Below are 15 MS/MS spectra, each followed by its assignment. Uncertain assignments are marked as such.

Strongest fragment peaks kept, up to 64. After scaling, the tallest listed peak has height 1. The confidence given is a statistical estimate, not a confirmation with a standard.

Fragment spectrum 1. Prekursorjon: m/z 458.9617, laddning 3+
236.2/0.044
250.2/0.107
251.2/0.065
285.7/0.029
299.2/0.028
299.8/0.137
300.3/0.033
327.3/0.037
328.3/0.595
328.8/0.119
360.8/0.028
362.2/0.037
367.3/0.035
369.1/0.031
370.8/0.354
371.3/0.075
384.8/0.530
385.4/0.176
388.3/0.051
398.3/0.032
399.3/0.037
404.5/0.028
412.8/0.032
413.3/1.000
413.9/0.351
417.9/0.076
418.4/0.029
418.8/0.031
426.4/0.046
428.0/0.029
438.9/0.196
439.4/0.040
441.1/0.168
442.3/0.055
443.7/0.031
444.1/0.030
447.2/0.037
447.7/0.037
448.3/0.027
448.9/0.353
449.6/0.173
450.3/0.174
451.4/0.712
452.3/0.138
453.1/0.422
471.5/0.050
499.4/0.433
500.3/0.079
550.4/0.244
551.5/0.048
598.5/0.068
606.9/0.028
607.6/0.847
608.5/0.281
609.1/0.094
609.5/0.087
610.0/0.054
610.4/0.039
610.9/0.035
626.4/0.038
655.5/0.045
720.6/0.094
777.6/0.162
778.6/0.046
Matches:
1. [+304.2071]-GHVGLGVK[+304.2071] - 99%
Monoisotopic mass: 1373.8640 Da
Fragment ions: {"y1": 451.4, "y2": 550.4, "y3": 607.6, "y4": 720.6, "y4(2+)": 360.8, "y5": 777.6, "y6(2+)": 438.9, "b2": 499.4, "b2(2+)": 250.2, "b3": 598.5, "b3(2+)": 299.8, "b4": 655.5, "b4(2+)": 328.3, "b5(2+)": 384.8, "b6(2+)": 413.3, "prec-H2O(3+)": 453.1, "y1+i": 452.3, "b2+i": 500.3, "y2+i": 551.5, "y3+i": 608.5, "y5+i": 778.6}

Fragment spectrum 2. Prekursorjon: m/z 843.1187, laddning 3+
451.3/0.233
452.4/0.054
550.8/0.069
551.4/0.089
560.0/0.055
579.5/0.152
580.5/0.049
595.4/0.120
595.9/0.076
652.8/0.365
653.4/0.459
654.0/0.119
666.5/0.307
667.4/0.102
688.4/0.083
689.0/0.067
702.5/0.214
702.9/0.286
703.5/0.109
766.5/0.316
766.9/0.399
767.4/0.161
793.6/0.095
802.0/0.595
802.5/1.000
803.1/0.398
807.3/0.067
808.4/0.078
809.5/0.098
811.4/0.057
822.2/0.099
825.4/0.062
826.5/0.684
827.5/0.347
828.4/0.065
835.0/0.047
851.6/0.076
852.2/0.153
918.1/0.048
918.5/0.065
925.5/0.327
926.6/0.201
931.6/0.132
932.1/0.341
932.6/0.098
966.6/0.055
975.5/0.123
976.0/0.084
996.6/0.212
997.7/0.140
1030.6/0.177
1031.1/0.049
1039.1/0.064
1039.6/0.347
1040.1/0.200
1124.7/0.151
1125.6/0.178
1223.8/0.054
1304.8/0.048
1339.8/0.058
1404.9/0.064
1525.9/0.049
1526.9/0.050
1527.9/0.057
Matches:
1. [+304.2071]-TFVHESLADVQAVC[+57.0215]SQK[+304.2071] - 99%
Monoisotopic mass: 2526.3398 Da
Fragment ions: {"y1": 451.3, "y2": 579.5, "y3": 666.5, "y4": 826.5, "y5": 925.5, "y6": 996.6, "y7": 1124.7, "y8": 1223.8, "b5": 918.5, "b7(2+)": 560.0, "b8(2+)": 595.4, "b9": 1304.8, "b9(2+)": 652.8, "b10(2+)": 702.5, "b11(2+)": 766.5, "b12(2+)": 802.0, "b13(2+)": 851.6, "b14(2+)": 931.6, "b16(2+)": 1039.1, "y4-H2O": 808.4, "y4-NH3": 809.5, "y1+i": 452.4, "y2+i": 580.5, "y3+i": 667.4, "y4+i": 827.5, "y5+i": 926.6, "y6+i": 997.7}

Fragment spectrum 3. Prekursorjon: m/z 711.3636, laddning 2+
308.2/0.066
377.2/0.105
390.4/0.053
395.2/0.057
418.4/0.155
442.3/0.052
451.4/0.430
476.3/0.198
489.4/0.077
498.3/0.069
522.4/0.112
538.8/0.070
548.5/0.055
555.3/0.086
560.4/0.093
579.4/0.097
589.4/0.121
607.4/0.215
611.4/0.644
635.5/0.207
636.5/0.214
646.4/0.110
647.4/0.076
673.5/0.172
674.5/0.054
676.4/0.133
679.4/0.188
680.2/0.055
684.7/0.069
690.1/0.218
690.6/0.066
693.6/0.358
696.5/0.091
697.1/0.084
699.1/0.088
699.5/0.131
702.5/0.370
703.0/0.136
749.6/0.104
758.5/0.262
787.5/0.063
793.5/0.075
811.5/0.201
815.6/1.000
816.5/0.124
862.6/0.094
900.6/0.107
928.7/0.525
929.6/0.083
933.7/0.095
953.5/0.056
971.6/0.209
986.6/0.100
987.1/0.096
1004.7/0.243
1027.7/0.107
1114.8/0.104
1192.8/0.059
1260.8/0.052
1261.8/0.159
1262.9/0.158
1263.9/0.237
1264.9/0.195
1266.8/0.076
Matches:
1. C[+57.0215]FSVLGFC[+57.0215]K[+304.2071] - 99%
Monoisotopic mass: 1420.7168 Da
Fragment ions: {"y1": 451.4, "y2": 611.4, "y3": 758.5, "y4": 815.6, "y5": 928.7, "y6": 1027.7, "y7": 1114.8, "y8": 1261.8, "b2": 308.2, "b3": 395.2, "b5": 607.4, "b7": 811.5, "b8": 971.6, "b3-H2O": 377.2, "b4-H2O": 476.3, "b5-H2O": 589.4, "b6-H2O": 646.4, "b7-H2O": 793.5, "b8-H2O": 953.5, "a5": 579.4, "prec-H2O(2+)": 702.5, "y4+i": 816.5, "y5+i": 929.6, "y8+i": 1262.9}

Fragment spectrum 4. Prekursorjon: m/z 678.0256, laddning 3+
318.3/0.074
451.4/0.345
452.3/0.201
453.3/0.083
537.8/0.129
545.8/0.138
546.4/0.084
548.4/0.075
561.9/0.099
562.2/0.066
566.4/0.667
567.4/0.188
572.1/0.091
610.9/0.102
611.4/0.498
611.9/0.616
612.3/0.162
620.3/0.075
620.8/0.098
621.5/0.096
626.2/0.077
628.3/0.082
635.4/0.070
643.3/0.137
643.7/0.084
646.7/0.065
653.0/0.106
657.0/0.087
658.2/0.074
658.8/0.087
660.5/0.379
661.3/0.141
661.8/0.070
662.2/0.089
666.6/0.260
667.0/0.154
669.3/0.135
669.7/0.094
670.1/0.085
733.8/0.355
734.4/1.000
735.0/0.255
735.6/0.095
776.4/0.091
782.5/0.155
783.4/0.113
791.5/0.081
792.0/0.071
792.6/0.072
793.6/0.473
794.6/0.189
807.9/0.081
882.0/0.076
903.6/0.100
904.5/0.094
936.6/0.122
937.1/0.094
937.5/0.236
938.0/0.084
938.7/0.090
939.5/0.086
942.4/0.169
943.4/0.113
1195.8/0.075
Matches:
1. [+304.2071]-N[+0.9840]QSFC[+57.0215]PTVNLDK[+304.2071] - 85%
2. [+304.2071]-NQ[+0.9840]SFC[+57.0215]PTVNLDK[+304.2071] - 10%
Monoisotopic mass: 2031.0592 Da
Fragment ions for the leading candidate: {"y1": 451.4, "y2": 566.4, "y4": 793.6, "y7(2+)": 545.8, "y8(2+)": 626.2, "b3": 635.4, "b3(2+)": 318.3, "b4": 782.5, "b5": 942.4, "b8(2+)": 620.3, "b10(2+)": 733.8, "b11(2+)": 791.5, "b7-H2O(2+)": 561.9, "b8-H2O(2+)": 611.4, "y2+i": 567.4, "y4+i": 794.6, "b5+i": 943.4}

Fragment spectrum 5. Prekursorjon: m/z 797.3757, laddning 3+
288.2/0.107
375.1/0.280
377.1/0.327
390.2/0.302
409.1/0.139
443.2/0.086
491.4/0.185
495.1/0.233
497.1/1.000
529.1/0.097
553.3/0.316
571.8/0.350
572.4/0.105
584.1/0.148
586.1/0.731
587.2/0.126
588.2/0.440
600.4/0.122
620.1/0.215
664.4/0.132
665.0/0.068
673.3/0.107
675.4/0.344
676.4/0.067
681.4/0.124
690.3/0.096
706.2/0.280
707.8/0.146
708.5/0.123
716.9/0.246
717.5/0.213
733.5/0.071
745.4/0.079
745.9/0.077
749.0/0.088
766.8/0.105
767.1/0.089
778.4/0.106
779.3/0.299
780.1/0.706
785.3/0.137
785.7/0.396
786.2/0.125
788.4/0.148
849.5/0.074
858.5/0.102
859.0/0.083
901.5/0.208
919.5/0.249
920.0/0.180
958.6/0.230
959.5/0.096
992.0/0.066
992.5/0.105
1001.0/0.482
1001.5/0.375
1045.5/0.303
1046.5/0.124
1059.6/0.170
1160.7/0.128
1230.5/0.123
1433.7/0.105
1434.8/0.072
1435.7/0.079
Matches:
1. [+304.2071]-GEPSPEGTTGQSYNQYSQR - 99%
Monoisotopic mass: 2389.1107 Da
Fragment ions: {"y3": 390.2, "y4": 553.3, "y5": 681.4, "y8": 1045.5, "y10": 1230.5, "y13(2+)": 745.4, "y15(2+)": 858.5, "b2": 491.4, "b4": 675.4, "b6": 901.5, "b8": 1059.6, "b9": 1160.7, "b11(2+)": 673.3, "b15(2+)": 919.5, "b16(2+)": 1001.0, "y6-NH3": 778.4, "y15-H2O(2+)": 849.5, "b9-H2O(2+)": 571.8, "b10-H2O(2+)": 600.4, "b16-H2O(2+)": 992.0, "y5-NH3 or b11-H2O(2+)": 664.4, "y12(2+) or b12(2+)": 716.9, "b7 or y7": 958.6, "b4+i": 676.4, "y8+i": 1046.5}

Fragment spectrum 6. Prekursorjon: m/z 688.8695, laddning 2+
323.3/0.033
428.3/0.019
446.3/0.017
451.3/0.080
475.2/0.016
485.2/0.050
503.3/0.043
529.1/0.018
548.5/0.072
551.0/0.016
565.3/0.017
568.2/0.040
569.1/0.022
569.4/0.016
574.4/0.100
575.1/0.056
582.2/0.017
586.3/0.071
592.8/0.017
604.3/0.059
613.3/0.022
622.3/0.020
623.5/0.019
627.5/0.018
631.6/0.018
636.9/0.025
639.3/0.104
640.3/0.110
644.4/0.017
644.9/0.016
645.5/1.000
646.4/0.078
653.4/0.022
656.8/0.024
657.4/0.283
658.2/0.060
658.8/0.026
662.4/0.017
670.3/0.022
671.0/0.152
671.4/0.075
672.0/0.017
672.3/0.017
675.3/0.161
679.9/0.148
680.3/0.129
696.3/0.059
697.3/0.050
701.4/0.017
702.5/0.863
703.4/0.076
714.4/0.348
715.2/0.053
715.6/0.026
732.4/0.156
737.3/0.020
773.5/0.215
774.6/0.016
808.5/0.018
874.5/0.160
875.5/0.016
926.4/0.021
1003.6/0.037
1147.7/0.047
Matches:
1. TQGSETAGPPK[+304.2071] - 99%
Monoisotopic mass: 1375.7268 Da
Fragment ions: {"y1": 451.3, "y2": 548.5, "y3": 645.5, "y4": 702.5, "y5": 773.5, "y6": 874.5, "y7": 1003.6, "y9": 1147.7, "y9(2+)": 574.4, "b5": 503.3, "b6": 604.3, "b7": 675.3, "b8": 732.4, "b10": 926.4, "b5-H2O": 485.2, "b6-H2O": 586.3, "b7-H2O": 657.4, "b8-H2O": 714.4, "prec-H2O(2+)": 679.9, "y3+i": 646.4, "y4+i": 703.4, "b8-H2O+i": 715.2, "y5+i": 774.6, "y6+i": 875.5}

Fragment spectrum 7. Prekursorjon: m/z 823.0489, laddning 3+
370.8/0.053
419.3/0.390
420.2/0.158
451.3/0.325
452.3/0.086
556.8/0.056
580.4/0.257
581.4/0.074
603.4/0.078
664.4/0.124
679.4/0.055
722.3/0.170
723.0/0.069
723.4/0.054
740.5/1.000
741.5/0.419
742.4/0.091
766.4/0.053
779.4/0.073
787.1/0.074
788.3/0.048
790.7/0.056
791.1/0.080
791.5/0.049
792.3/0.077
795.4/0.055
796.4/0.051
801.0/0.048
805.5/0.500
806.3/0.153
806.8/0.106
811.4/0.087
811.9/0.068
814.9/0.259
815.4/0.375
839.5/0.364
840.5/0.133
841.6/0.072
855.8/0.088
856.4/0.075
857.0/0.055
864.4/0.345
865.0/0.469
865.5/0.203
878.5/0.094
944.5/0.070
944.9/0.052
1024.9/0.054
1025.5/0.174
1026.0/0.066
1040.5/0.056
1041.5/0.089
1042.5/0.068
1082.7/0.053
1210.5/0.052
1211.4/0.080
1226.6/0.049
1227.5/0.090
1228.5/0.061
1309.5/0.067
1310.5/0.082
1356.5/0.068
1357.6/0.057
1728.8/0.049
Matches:
1. [+304.2071]-NPSN[+0.9840]C[+57.0215]YGEESNAVC[+57.0215]EK[+304.2071] - 85%
2. [+304.2071]-N[+0.9840]PSNC[+57.0215]YGEESNAVC[+57.0215]EK[+304.2071] - 5%
Monoisotopic mass: 2466.1288 Da
Fragment ions for the leading candidate: {"y1": 451.3, "y2": 580.4, "y3": 740.5, "y3(2+)": 370.8, "y4": 839.5, "y11(2+)": 795.4, "y15(2+)": 1024.9, "b1": 419.3, "b3": 603.4, "b5": 878.5, "b6": 1041.5, "b8": 1227.5, "b9": 1356.5, "b10(2+)": 722.3, "b11(2+)": 779.4, "b12(2+)": 814.9, "b13(2+)": 864.4, "b14(2+)": 944.5, "b13-H2O(2+) or b13-NH3(2+)": 855.8, "y1+i": 452.3, "y2+i": 581.4, "y3+i": 741.5, "y4+i": 840.5, "b6+i": 1042.5, "b8+i": 1228.5, "b9+i": 1357.6}

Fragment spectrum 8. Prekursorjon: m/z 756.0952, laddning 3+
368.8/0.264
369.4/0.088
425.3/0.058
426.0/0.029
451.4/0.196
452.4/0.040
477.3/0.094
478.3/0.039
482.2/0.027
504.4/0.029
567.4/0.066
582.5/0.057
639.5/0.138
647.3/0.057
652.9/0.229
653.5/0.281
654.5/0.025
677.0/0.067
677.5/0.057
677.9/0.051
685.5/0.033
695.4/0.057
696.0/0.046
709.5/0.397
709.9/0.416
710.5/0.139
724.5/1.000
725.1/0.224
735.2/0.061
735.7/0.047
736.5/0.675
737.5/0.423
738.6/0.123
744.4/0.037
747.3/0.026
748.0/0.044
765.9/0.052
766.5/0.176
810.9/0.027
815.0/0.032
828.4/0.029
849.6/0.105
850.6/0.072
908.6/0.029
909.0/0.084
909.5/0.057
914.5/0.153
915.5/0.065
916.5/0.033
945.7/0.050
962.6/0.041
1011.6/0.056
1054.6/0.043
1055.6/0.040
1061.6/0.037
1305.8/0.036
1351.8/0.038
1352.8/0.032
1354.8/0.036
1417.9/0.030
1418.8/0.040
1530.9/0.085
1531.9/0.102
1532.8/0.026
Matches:
1. [+304.2071]-GDP[+15.9949]GPP[+15.9949]GPPPVILPGMK[+304.2071] - 75%
Fragment ions: {"y1": 451.4, "y2": 582.5, "y3": 639.5, "y4": 736.5, "y4(2+)": 368.8, "y5": 849.6, "y5(2+)": 425.3, "y6": 962.6, "y7": 1061.6, "y10(2+)": 677.0, "b2": 477.3, "b4": 647.3, "b5": 744.4, "b7": 914.5, "b8": 1011.6, "b11(2+)": 652.9, "b12": 1417.9, "b12(2+)": 709.5, "b13": 1530.9, "b16(2+)": 908.6, "y6-NH3": 945.7, "y1+i": 452.4, "b2+i": 478.3, "y4+i": 737.5, "y5+i": 850.6, "b7+i": 915.5}

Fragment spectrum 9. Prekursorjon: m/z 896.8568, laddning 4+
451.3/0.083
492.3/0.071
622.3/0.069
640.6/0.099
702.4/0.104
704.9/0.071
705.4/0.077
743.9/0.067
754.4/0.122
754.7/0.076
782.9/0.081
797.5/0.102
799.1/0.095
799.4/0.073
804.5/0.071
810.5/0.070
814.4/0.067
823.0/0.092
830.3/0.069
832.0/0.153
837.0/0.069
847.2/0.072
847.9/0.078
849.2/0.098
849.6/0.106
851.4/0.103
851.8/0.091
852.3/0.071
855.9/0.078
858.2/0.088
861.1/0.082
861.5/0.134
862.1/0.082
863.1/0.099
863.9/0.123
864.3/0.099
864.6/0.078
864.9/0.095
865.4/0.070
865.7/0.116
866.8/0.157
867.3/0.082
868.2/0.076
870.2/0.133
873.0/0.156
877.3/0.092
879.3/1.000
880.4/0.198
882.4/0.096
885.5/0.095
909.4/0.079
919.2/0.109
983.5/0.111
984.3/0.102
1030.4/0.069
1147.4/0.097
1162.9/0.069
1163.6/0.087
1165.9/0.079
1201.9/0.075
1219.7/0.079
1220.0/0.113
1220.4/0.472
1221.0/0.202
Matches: none found

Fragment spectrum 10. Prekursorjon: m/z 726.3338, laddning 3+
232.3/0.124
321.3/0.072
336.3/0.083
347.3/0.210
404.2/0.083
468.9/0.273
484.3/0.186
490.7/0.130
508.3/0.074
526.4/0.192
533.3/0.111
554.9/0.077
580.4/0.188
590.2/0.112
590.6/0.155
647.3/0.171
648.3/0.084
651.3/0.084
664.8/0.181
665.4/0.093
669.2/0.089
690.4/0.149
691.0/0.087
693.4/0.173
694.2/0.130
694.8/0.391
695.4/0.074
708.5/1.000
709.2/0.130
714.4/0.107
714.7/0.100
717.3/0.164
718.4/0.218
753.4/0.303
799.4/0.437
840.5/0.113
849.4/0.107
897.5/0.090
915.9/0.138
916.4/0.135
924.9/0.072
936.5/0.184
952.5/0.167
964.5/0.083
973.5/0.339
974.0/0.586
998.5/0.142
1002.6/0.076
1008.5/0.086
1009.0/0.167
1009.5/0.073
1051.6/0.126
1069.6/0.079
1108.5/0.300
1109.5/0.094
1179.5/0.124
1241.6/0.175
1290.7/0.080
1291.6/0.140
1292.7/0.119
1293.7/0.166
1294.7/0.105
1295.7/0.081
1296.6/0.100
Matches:
1. [+304.2071]-VEGYSGTAGDSMAYHN[+0.9840]GR - 99%
Monoisotopic mass: 2175.9816 Da
Fragment ions: {"y2": 232.3, "y3": 347.3, "y4": 484.3, "y5": 647.3, "y6": 718.4, "y7": 849.4, "y8": 936.5, "y8(2+)": 468.9, "y9(2+)": 526.4, "y10": 1108.5, "y11": 1179.5, "y11(2+)": 590.2, "y13(2+)": 669.2, "b1": 404.2, "b2": 533.3, "b4": 753.4, "b5": 840.5, "b6": 897.5, "b7": 998.5, "b8": 1069.6, "b10": 1241.6, "b11(2+)": 664.8, "b15(2+)": 915.9, "b16(2+)": 973.5, "b16-H2O(2+)": 964.5, "b8-H2O or y9": 1051.6, "y5+i": 648.3, "y10+i": 1109.5}

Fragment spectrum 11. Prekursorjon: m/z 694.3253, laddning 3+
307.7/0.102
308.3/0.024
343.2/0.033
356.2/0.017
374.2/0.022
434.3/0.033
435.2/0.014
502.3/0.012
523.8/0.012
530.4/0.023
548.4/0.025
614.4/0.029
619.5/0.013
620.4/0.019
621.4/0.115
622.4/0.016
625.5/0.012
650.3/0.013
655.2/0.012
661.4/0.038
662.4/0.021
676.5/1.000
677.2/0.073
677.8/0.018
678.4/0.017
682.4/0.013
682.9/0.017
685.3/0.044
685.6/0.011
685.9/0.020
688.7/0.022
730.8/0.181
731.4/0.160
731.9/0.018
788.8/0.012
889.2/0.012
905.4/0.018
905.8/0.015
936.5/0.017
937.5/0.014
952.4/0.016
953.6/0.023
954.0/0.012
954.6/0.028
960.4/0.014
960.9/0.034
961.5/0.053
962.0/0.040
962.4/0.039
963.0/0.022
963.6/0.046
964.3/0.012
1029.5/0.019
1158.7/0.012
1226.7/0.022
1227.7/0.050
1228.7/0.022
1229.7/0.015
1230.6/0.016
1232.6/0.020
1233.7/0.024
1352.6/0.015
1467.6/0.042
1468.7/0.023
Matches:
1. [+304.2071]-GGSN[+0.9840]GGSNVGMEDGERPR - 95%
Monoisotopic mass: 2079.9564 Da
Fragment ions: {"y5": 614.4, "y5(2+)": 307.7, "y14(2+)": 730.8, "b4": 621.4, "b12(2+)": 676.5, "b13": 1467.6, "b5-NH3": 661.4, "b4+i": 622.4, "b5-NH3+i": 662.4, "b13+i": 1468.7}

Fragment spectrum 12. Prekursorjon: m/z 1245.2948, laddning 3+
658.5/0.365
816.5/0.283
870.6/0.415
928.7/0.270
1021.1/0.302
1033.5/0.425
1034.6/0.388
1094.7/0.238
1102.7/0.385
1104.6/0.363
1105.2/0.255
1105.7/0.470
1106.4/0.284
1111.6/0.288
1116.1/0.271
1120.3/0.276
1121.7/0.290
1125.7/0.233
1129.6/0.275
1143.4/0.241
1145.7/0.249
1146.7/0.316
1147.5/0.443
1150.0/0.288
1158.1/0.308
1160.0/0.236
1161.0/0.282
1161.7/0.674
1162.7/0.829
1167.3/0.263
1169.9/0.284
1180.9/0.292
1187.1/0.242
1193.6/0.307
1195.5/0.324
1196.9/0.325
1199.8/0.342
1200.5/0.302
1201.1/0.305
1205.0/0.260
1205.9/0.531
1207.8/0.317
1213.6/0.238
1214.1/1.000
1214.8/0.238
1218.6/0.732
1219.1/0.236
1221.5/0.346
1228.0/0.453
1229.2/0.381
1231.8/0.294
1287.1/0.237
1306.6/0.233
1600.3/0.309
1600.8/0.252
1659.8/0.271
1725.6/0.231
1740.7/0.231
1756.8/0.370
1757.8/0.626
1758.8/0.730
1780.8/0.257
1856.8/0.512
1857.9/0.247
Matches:
1. [+304.2071]-YWSQQIEESTTVVTTQSAEVGAAETTLTELR via the M+1 peak - 35%
2. [+304.2071]-YWSQ[+0.9840]QIEESTTVVTTQSAEVGAAETTLTELR - 15%
3. [+304.2071]-YWSQQ[+0.9840]IEESTTVVTTQSAEVGAAETTLTELR - 5%
Fragment ions for the leading candidate: {"y9": 1033.5, "y10": 1104.6, "y11": 1161.7, "b12": 1756.8, "b13(2+)": 928.7, "b20(2+)": 1287.1, "y7-NH3": 816.5}

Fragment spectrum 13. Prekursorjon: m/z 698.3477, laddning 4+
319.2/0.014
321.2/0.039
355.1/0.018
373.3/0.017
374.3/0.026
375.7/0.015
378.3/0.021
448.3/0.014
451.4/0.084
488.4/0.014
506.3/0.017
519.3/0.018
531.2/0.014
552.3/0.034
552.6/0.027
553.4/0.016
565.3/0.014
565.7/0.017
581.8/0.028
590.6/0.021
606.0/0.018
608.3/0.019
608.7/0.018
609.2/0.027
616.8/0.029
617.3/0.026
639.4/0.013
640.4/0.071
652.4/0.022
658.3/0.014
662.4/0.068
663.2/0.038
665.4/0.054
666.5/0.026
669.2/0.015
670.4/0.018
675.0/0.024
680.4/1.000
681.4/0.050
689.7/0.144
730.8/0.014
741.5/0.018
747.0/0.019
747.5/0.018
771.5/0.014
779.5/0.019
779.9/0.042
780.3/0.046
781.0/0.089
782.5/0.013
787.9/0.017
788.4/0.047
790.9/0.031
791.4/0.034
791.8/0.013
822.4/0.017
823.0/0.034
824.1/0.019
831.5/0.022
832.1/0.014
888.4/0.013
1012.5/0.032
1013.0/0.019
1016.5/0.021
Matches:
1. [+304.2071]-EEVPAADLSDQVPDTESETK[+304.2071] with a sodium ion in place of a proton (+21.982 Da) (unlocalised) - 40%
Fragment ions: {"y1": 451.4, "y2": 552.3, "y12(2+)": 831.5, "b3": 662.4, "b3+i": 663.2}

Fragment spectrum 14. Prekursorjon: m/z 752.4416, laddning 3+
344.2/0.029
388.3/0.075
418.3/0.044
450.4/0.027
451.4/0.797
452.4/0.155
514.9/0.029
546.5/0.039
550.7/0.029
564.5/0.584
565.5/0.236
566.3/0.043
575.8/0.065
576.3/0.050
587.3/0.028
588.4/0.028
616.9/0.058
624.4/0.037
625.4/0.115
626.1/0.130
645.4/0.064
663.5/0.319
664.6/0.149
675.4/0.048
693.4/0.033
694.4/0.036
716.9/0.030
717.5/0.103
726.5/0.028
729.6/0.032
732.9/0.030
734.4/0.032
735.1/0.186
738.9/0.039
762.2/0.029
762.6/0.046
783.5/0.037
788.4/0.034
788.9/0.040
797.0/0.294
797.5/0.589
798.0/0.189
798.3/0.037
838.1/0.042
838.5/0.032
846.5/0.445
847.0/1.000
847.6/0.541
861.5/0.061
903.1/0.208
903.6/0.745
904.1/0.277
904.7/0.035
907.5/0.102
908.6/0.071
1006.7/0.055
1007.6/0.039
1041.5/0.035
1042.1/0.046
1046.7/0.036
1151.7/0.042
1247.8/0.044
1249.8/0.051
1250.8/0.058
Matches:
1. [+304.2071]-IFQTLN[+0.9840]GAVDEVVLK[+304.2071] - 60%
Fragment ions: {"y1": 451.4, "y2": 564.5, "y3": 663.5, "y4": 762.6, "y6": 1006.7, "b1": 418.3, "b3": 693.4, "b5": 907.5, "b9": 1249.8, "b9(2+)": 625.4, "b12(2+)": 797.0, "b14(2+)": 903.1, "b13(2+) or y13(2+)": 846.5, "y1+i": 452.4, "y3+i": 664.6, "b5+i": 908.6, "y6+i": 1007.6}

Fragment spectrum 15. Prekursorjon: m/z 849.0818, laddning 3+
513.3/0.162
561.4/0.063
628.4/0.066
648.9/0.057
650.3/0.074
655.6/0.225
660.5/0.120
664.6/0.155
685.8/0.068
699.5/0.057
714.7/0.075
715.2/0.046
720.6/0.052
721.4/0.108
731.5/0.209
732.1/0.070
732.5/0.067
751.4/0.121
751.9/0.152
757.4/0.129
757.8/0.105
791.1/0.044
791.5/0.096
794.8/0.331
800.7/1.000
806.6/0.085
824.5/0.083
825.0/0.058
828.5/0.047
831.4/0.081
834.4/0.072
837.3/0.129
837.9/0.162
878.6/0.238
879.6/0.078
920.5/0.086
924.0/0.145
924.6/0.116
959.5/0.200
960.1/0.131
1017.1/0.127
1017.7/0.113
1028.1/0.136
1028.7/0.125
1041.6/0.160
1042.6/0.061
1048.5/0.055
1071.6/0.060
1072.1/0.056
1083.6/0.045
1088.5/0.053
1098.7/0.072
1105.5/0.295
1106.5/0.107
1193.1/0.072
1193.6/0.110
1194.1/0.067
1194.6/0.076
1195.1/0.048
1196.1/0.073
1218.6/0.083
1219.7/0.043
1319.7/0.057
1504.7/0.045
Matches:
1. [+304.2071]-QQVAFYGQTLGQAQAHSQEQ, carrying a sodium ion in place of a proton (+21.982 Da) at an undetermined site - 90%
Fragment ions: {"y4": 513.3, "y5": 650.3, "y6": 721.4, "y8": 920.5, "y9": 1048.5, "y10": 1105.5, "y11": 1218.6, "y12": 1319.7, "y14": 1504.7, "y15(2+)": 834.4, "b2": 561.4, "b4": 731.5, "b5": 878.6, "b6": 1041.6, "b7": 1098.7, "b9(2+)": 664.6, "b16(2+)": 1017.1, "y7-H2O": 831.4, "y10-NH3": 1088.5, "y12(2+) or b3": 660.5, "b5+i": 879.6, "b6+i": 1042.6, "y10+i": 1106.5, "y11+i": 1219.7}

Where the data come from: The sample under study is from Homo sapiens. OOPS (AGPC phase partition) interfaces and inputs solubilised in RapiGest, reduced, alkylated, trypsin digested, TMTpro labelled, high-pH reverse-phase fractionated; nano-LC C18 on Orbitrap Eclipse, DDA with TMT MS2/MS3. Enzyme used for proteolysis: trypsin. Ions fragmented via CID. MS2 resolution: low (0.5 m/z tolerance).